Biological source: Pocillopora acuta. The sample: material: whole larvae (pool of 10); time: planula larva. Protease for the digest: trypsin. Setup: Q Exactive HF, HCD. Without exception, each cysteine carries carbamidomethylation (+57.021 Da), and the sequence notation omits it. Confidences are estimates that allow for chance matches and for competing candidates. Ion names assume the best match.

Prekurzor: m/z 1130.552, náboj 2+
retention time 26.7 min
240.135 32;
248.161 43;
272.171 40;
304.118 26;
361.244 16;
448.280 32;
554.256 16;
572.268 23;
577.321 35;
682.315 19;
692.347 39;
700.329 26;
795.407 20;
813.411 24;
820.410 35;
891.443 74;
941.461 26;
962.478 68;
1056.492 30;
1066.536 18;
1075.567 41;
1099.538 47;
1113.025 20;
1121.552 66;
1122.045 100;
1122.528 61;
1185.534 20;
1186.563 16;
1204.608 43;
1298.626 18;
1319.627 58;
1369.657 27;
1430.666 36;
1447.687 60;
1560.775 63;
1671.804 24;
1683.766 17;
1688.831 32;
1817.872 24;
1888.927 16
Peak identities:
m/z 248.161: y2 +TK
m/z 361.244: y3 +I
m/z 448.280: y4 +S
m/z 577.321: y5 +E
m/z 692.347: y6 +D
m/z 820.410: y7 +Q
m/z 891.443: y8 +A
m/z 962.478: y9 +A
m/z 1075.567: y10 +L
m/z 1204.608: y11 +E
m/z 1319.627: y12 +D
m/z 1447.687: y13 +Q
m/z 1560.775: y14 +L
m/z 1688.831: y15 +Q
m/z 1817.872: y16 +E
m/z 1888.927: y17 +A
m/z 572.268: b5
m/z 700.329: b6 +Q
m/z 813.411: b7 +L
m/z 941.461: b8 +Q
m/z 1056.492: b9 +D
m/z 1185.534: b10 +E
m/z 1298.626: b11 +L
m/z 1369.657: b12 +A
m/z 1683.766: b15 +AQD
m/z 1430.666: y13-NH3
m/z 1671.804: y15-NH3
m/z 240.135: b2-H2O
m/z 554.256: b5-H2O
m/z 682.315: b6-H2O
m/z 795.407: b7-H2O
m/z 1121.552: prec-H2O++
m/z 1122.045: prec-NH3++
Best match: EKNAEQLQDELAAQDESITK
Confidence in the match: confident
Modified residues: none
Molecular formula: C93H154N26O39
Theoretical neutral mass: 2259.0866 Da
Explained intensity: 84%
Bond coverage: 16 of 19
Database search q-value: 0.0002
Residues whose order the peaks leave open: E1-N3, T19-K20